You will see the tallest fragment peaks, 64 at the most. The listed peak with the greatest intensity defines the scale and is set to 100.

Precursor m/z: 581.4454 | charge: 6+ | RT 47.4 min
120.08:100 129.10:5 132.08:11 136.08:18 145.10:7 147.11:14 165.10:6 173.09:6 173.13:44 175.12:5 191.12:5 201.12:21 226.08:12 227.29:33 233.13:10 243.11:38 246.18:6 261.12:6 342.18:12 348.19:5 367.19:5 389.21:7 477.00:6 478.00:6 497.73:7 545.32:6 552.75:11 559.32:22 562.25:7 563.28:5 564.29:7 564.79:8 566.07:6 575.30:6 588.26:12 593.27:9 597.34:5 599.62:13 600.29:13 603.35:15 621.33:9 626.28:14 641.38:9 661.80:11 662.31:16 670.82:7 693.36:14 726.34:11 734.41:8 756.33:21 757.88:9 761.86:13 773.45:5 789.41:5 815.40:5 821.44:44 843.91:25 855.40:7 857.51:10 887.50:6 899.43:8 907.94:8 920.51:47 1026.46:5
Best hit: SLFPGHPHSAYEQAFQGDESVRIDAM[Oxidation]DVHVK (high)
Mods: oxidation on M26
Formula: C153H227N43O49S
Error: -0.7 ppm
Intensity explained: 38%
Bond coverage: 13 of 30
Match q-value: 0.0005
From protein: Prolow-density lipoprotein receptor-related protein 1 (LRP1, Q07954)
Protein's organism: Homo sapiens
Precursor neutral mass: 3482.629 Da
Stretches of unproven order: S1-L2, P4-E12, G17-D18, S20-D24, A25-M26, D27-H29
Fragment ions: 120.08 is Imm-F, 129.10 is y1-H2O, 136.08 is Imm-Y, 147.11 is y1, 173.13 is a2, 201.12 is b2, 246.18 is y2, 348.19 is b3, 597.34 is y5, 662.31 is b12 2+, 693.36 is y12 2+, 726.34 is b13 2+, 757.88 is y13 2+, 761.86 is b14 2+, 815.40 is y7, 843.91 is y15 2+, 899.43 is b16 2+, 907.94 is y16 2+

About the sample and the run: Organism of origin: Homo sapiens. Protease: trypsin. These are HCD spectra acquired on Orbitrap Exploris 480.